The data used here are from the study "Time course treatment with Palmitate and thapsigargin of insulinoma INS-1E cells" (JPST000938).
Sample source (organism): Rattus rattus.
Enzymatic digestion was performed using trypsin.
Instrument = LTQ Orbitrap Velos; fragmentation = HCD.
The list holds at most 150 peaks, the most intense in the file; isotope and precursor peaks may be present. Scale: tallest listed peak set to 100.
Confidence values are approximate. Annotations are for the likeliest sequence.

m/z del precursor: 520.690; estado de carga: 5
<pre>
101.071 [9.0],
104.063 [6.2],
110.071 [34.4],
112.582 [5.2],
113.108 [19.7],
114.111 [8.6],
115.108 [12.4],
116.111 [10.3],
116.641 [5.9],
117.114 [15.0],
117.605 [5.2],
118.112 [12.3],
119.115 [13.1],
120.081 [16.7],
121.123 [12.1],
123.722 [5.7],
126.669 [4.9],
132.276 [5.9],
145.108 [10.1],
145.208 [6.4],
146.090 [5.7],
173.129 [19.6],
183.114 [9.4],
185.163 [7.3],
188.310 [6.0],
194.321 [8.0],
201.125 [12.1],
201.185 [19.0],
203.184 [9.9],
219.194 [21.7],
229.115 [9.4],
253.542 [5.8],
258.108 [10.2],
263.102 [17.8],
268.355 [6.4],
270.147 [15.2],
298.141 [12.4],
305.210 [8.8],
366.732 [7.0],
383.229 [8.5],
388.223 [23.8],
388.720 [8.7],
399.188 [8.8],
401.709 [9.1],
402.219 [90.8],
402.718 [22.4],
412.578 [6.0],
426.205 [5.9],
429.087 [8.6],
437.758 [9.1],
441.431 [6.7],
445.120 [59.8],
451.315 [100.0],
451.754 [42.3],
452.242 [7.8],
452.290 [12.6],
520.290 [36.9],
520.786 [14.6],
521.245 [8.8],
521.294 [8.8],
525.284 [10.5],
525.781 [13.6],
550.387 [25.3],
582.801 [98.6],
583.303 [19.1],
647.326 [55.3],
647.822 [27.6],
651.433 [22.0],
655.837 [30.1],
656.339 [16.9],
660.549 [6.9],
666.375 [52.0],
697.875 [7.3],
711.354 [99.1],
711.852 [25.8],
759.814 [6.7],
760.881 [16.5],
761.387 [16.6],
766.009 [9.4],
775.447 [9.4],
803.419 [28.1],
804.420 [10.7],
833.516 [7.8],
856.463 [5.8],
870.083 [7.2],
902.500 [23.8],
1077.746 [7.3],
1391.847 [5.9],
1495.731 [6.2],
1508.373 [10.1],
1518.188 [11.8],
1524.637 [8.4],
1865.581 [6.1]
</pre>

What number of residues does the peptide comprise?
17 amino acid residues.

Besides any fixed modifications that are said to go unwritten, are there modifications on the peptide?
Yes, list an iTRAQ 8-plex tag on the N-terminus and an iTRAQ 8-plex tag on K17.

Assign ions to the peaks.
101.07 (immonium Q) | 110.07 (immonium H) | 113.11 (tag reporter) | 114.11 (tag reporter) | 115.11 (tag reporter) | 116.11 (tag reporter) | 117.11 (tag reporter) | 118.11 (tag reporter) | 119.12 (tag reporter) | 121.12 (tag reporter) | 173.13 (int. SL-CO) | 183.11 (int. SL-H2O) | 201.13 (int. SL) | 229.12 (int. ID) | 258.11 (int. EQ) | 263.10 (int. FD) | 305.21 (tag ion) | 402.22 (b4++) | 402.72 (b4++ M+1) | 451.32 (y1) | 451.75 (b5++) | 452.29 (b1) | 525.28 (b6++) | 525.78 (b6++ M+1) | 550.39 (y2) | 582.80 (b7++) | 583.30 (b7++ M+1) | 647.33 (b8++) | 647.82 (b8++ M+1) | 651.43 (y3) | 666.38 (b3) | 711.35 (b9++) | 711.85 (b9++ M+1) | 760.88 (b10++) | 761.39 (b10++ M+1) | 775.45 (a4) | 803.42 (b4) | 804.42 (b4 M+1) | 902.50 (b5)

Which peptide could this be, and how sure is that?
{"[+304.2054]-FVDHVFDEQVIDSLTVK[+304.2054]": 0.99}

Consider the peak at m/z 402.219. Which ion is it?
m/z 402.219 is assigned as b4++, that is, the first 4 residues (FVDH), charge 2+.

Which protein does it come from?
Dolichyl-diphosphooligosaccharide--protein glycosyltransferase subunit 1 (Rpn1, P07153, Rattus norvegicus), residues 353 to 369.

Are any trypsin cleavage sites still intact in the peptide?
Missed cleavages: none.

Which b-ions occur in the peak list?
b1, b3, b4, b5, b6, b7, b8, b9 and b10.